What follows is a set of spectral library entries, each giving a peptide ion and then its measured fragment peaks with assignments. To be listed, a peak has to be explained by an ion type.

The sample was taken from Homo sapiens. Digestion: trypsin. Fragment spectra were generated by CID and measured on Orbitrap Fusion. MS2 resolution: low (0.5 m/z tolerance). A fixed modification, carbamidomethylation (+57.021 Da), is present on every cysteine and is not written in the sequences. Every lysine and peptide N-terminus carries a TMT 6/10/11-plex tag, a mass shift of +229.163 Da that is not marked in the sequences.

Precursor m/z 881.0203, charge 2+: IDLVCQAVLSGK
376.17/42 [y1]
458.18/59 [b2]
520.30/89 [y3]
633.42/100 [y4]
732.47/52 [y5]
958.56/65 [b6]
1091.75/75 [y8]
1128.63/44 [b8]
1303.85/43 [y10]
1304.82/42 [y10 isotope]
Conf.: confident, 99%